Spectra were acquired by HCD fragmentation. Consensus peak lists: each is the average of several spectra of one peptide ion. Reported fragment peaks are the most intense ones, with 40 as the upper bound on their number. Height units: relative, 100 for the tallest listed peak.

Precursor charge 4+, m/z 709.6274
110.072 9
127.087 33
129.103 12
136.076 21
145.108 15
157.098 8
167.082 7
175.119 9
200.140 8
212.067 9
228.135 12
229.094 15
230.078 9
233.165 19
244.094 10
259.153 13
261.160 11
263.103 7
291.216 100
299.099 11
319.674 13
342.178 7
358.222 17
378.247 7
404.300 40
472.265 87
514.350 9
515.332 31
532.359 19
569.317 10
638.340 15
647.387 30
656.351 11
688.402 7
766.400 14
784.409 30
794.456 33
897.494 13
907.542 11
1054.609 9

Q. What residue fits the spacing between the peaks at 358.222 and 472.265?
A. The gap equals 114.043 and corresponds to asparagine (N), which has a residue mass of 114.043.

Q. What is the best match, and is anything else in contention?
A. {"[iTRAQ4plex]-NVNPSQINNNINDSIFLFDQLK[iTRAQ4plex]": "secure"}

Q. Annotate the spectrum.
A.
145.108,tag ion
200.140,int(IN-28)
228.135,int(IN)
229.094,int(NN)
230.078,int(ND)
233.165,int(IF-28)
244.094,int(DQ)
259.153,b_1
261.160,int(IF)
263.103,int(FD)
291.216,y_1
342.178,int(INN)
358.222,b_2
404.300,y_2
472.265,b_3
514.350,y_3-18
515.332,y_3-17
532.359,y_3
569.317,b_4
638.340,b_5-18
647.387,y_4
656.351,b_5
766.400,b_6-18
784.409,b_6
794.456,y_5
897.494,b_7
907.542,y_6
1054.609,y_7

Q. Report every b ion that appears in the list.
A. b1, b2, b3, b4, b5, b6 and b7.

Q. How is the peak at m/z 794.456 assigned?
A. The m/z 794.456 peak is y_5, meaning the last 5 residues (FDQLK), charge 1+.

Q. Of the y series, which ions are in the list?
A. y1, y2, y3, y4, y5, y6 and y7.